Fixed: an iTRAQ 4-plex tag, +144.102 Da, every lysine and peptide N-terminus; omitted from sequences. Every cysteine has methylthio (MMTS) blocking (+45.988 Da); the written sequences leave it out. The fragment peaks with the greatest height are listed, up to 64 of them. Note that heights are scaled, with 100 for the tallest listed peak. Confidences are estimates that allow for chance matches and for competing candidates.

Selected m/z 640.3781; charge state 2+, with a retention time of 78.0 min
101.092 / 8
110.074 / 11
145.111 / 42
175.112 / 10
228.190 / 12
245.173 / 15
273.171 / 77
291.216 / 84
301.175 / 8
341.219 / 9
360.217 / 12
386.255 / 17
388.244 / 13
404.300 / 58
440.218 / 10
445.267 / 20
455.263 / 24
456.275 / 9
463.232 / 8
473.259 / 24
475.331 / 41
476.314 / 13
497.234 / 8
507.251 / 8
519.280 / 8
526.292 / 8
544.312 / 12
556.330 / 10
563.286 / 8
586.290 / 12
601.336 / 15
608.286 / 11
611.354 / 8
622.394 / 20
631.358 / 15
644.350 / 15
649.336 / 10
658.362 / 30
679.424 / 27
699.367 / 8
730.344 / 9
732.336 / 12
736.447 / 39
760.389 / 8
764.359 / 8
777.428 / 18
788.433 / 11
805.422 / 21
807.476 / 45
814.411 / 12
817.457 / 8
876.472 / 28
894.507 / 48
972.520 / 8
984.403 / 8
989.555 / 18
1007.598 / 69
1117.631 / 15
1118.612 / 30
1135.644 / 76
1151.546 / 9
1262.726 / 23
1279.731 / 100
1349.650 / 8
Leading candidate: QLSAGGFALK 0.99
Theoretical neutral mass: 1278.7540 Da
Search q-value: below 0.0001
Precursor neutral mass: 1278.742 Da
Order not fixed by the main ion series: none
Peak labels:
ion	m/z
y1	291.216
b1	273.171
y9	1007.598
y2	404.300
y8	894.507
y7	807.476
y3	475.331
y6	736.447
b6	658.362
b8	876.472
y5	679.424
b7	805.422
y4	622.394
b9	989.555
b2	386.255
a1	245.173
b5	601.336
y6-NH3 2+	360.217
b4	544.312
b9-NH3	972.520

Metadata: The sample derives from Acidithiobacillus ferrooxidans ATCC 53993. The sample: strain: ATCC 53993; material: cells; itraq mix: control (114), adapted to 100 mM CdSO4 (115), 60 min shock in 75 mM CdSO4 (116). Proteins were digested with trypsin. The spectra were recorded on TripleTOF 5600.